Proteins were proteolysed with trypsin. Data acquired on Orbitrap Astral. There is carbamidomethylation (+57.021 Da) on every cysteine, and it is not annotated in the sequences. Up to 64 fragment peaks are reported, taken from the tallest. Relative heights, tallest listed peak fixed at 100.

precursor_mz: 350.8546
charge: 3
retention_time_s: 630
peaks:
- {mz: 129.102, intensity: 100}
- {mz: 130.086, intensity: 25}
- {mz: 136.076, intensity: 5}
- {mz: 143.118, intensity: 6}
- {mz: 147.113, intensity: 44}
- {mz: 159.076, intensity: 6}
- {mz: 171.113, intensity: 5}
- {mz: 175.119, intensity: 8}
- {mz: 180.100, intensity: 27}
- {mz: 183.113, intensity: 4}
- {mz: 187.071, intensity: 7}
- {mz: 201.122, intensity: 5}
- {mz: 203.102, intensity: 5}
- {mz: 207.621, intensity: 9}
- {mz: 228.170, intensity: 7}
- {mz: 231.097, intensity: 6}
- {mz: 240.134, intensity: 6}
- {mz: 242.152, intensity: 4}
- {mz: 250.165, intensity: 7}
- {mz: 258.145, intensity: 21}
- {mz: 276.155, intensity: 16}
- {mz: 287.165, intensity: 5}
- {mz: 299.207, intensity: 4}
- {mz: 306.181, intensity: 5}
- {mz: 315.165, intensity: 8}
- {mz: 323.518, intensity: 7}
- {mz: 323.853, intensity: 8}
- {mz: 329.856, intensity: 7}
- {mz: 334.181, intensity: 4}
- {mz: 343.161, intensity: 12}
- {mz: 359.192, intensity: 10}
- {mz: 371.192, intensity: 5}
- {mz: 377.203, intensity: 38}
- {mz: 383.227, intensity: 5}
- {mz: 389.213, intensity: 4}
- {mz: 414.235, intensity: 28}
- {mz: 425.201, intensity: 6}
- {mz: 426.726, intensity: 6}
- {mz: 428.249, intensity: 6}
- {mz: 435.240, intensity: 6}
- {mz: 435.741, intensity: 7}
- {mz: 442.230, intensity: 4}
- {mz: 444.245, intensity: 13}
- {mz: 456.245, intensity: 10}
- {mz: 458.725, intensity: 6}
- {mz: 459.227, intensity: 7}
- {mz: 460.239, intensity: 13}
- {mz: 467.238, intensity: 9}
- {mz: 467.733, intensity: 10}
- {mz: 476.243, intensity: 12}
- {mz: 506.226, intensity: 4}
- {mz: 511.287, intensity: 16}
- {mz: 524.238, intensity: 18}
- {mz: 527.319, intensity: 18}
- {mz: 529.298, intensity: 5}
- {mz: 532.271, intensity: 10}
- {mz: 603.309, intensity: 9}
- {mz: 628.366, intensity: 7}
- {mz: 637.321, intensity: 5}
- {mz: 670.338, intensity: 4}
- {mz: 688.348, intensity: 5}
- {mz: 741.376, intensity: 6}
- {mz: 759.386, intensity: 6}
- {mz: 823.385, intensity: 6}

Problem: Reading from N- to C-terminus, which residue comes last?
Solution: Lysine [K].

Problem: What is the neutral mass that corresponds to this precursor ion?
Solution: Neutral mass = 3 × (m/z − 1.00728) = 1049.542 Da.

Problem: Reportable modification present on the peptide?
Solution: Yes. The peptide carries the following: oxidation on M6.

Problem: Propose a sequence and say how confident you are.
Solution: VKADLM[Oxidation]TEK - confident, 99%

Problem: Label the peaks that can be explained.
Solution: y1-H2O+ 129.10, y1+ 147.11, y3+ 377.20, b4+ 414.24, y3-H2O++ 180.10, y1-NH3+ 130.09, y2-H2O+ 258.15, y4+ 524.24, b5+ 527.32, y2+ 276.16, y8-CH4SO++ 444.25, y4-CH4SO+ 460.24, y8++ 476.24, y3-H2O+ 359.19, y8-NH3++ 467.73, b4++ 207.62, y8-H2O++ 467.24, int(KAD) 315.17, int(AD) 187.07, b2+ 228.17, int(KADL) 428.25, int(TE) 231.10, int(AD-CO) 159.08, y7-CH4SO+ 759.39, y7+ 823.39, int(TE-CO) 203.10, y5+ 637.32, y6-CH4SO+ 688.35, y4-H2O+ 506.23, b3+ 299.21

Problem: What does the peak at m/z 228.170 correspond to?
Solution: m/z 228.170 is identified as b2+, representing the first 2 residues (VK), charge 1+.